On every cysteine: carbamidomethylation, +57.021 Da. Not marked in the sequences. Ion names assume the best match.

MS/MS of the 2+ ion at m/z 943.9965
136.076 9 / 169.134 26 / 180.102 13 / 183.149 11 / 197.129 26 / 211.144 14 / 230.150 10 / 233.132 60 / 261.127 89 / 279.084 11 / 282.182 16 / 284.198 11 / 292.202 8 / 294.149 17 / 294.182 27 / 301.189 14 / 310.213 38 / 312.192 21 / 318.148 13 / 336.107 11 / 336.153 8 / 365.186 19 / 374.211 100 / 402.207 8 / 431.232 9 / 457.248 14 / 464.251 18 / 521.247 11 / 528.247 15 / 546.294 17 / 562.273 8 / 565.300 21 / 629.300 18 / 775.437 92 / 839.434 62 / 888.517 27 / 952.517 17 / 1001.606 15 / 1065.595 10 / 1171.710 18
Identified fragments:
- 294.149: y2 +M(+15.99)K
- 365.186: y3 +A
- 528.247: y4 +Y
- 629.300: y5 +T
- 839.434: y7 +PL
- 952.517: y8 +L
- 1065.595: y9 +L
- 521.247: b4
- 230.150: y2-CH4SO
- 301.189: y3-CH4SO
- 464.251: y4-CH4SO
- 565.300: y5-CH4SO
- 775.437: y7-CH4SO
- 888.517: y8-CH4SO
- 1001.606: y9-CH4SO
- 1171.710: y11-CH4SO
- 136.076: Imm-Y
Peptide: MLLM(+31.99)MGLLLPLTYAM(+15.99)K 80% or MLLMM(+31.99)GLLLPLTYAM(+15.99)K 5%
The site of the modification is ambiguous.
Source protein: Cytochrome c1, heme protein, mitochondrial (Cyc1, Q9D0M3)
Protein positions: 292-307

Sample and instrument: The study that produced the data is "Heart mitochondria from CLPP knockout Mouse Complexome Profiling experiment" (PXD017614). The sample under study is from Mus musculus. Sample conditions: material: heart mitochondria; extract: digitonin, BN-PAGE gel slices. Peptides were generated by digestion with trypsin. MS used: Q Exactive. Peaks come from MaxQuant's processed lists, in which most multiply charged fragments are given as 1+.